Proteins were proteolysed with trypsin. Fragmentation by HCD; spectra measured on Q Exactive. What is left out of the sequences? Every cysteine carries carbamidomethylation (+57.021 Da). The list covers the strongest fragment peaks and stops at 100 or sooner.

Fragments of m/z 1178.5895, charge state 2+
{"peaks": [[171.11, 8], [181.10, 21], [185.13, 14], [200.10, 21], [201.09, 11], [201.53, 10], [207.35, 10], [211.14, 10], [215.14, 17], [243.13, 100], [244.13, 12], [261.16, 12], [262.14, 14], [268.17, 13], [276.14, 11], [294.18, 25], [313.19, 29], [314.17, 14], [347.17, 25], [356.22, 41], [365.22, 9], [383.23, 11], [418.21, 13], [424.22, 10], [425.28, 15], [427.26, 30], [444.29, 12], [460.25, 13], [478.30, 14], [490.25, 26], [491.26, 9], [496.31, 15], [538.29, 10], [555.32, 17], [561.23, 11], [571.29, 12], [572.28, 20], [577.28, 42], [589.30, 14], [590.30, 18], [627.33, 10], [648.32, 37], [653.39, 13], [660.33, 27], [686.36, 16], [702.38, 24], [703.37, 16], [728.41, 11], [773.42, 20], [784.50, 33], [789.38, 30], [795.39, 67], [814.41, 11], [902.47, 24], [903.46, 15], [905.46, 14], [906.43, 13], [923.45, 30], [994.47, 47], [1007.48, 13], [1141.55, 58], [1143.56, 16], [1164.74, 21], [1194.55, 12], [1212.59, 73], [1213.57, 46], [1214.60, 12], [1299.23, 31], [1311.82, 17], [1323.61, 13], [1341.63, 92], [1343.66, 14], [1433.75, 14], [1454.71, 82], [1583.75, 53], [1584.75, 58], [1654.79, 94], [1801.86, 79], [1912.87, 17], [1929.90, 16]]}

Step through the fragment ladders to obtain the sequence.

The precursor, m/z 1178.5895 with charge state 2+, has neutral mass 2355.164 Da.

y series (read from the C-terminus; start 19.018, water plus a proton):
y2 262.14: +243.12 = a mass that would fit D + K, or R + S
y4 490.25: +228.11 = a mass that would fit D + L/I, or E + V, or M + P
y5 577.28: +87.03 = S
y6 648.32: +71.04 = A
y7 795.39: +147.07 = F
y8 923.45: +128.06 = Q
y9 994.47: +71.02 = A
y10 1141.55: +147.08 = F
y11 1212.59: +71.04 = A
y12 1341.63: +129.04 = E
y13 1454.71: +113.08 = L/I
y14 1583.75: +129.04 = E
y15 1654.79: +71.04 = A
y16 1801.86: +147.07 = F
End of the y ladder to MH+: 554.31 = a gap, not read here

We read the b series from the N-terminus, starting from a proton (1.007):
b2 243.13: +242.12 = a mass that would fit E + L/I, or K + N
b3 356.22: +113.09 = L/I
b4 427.26: +71.04 = A
b5 555.32: +128.06 = Q
b6 702.38: +147.06 = F
b7 773.42: +71.04 = A
b8 902.47: +129.05 = E
b? 1433.75: +531.28 = a gap, not read here

These steps get as far as [242.12 Da]LAQFAELEAFAQFAS[228.11 Da][243.12 Da], leaving the gaps open. L = Leu or Ile.

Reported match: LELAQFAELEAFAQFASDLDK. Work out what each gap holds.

Gap 242.12 -> LE (242.127)
Gap 228.11 -> DL (228.111)
Gap 243.12 -> DK (243.122)
Whole peptide: calculated 2355.163 Da, measured 2355.164.

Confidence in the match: 99%
Peak assignments: {"262.14": "y2", "490.25": "y4", "577.28": "y5", "648.32": "y6", "795.39": "y7", "923.45": "y8", "994.47": "y9", "1141.55": "y10", "1212.59": "y11", "1341.63": "y12", "1454.71": "y13", "1583.75": "y14", "1654.79": "y15", "1801.86": "y16", "1929.90": "y17", "243.13": "b2", "356.22": "b3", "427.26": "b4", "555.32": "b5", "702.38": "b6", "773.42": "b7", "902.47": "b8", "1433.75": "b13", "244.13": "y2-H2O", "906.43": "y8-NH3", "1323.61": "y12-H2O", "1912.87": "y17-NH3", "538.29": "b5-NH3", "215.14": "a2", "185.13": "int. LA", "200.10": "int. AQ", "201.09": "int. AE", "313.19": "int. LAQ", "314.17": "int. ELA", "347.17": "int. AQF", "418.21": "int. AQFA", "460.25": "int. LAQF", "1584.75": "y14 iso1"}